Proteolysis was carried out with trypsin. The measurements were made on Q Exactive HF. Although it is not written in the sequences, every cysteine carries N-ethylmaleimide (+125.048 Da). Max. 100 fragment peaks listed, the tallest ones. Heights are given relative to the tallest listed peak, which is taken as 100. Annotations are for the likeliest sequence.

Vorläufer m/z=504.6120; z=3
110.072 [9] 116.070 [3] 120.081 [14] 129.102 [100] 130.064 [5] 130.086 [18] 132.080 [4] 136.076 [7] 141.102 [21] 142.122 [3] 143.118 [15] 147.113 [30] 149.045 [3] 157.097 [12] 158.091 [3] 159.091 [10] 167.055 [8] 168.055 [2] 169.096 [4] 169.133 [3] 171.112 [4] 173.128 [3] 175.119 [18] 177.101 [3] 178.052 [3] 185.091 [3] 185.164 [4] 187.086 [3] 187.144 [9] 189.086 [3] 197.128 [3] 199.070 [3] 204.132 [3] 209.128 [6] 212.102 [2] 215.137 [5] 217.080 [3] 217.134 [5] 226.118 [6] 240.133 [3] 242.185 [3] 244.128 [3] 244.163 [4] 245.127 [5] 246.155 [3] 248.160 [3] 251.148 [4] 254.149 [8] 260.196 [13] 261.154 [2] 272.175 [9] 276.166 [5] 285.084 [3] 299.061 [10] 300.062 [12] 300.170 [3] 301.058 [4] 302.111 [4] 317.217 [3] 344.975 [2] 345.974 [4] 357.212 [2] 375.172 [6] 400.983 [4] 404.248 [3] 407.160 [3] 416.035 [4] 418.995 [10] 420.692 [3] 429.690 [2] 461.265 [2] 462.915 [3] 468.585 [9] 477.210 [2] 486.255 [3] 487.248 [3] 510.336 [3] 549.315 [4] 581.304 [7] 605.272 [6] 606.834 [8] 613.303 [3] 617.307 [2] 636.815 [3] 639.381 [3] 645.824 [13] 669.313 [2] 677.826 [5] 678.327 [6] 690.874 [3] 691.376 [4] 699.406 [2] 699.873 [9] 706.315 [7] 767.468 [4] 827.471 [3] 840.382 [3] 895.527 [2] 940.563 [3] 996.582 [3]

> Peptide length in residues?
12 residues in total.

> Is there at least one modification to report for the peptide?
The answer is no.

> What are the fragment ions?
147.11 y1 +K, 260.20 y2 +L, 187.14 y3++ +I, 510.34 y4 +H, 639.38 y5 +E, 767.47 y6 +K, 895.53 y7 +Q, 996.58 y8 +T, 549.32 y9++ +T, 606.83 y10++ +D, 699.87 y11++ +W, 300.17 b2 +IW, 129.10 y1-H2O, 130.09 y1-NH3, 242.19 y2-H2O, 272.18 a2, 487.25 int TQKE, 110.07 imm. H, 159.09 imm. W

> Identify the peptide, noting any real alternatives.
#1 IWDTTQKEHILK | very strong

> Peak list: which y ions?
y1, y2, y3, y4, y5, y6, y7, y8, y9, y10 and y11.

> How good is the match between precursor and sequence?
Using the theoretical m/z of 504.6121, one obtains an error of -0.1 ppm.

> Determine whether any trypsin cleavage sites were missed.
No cut occurred after K7, so the count is 1.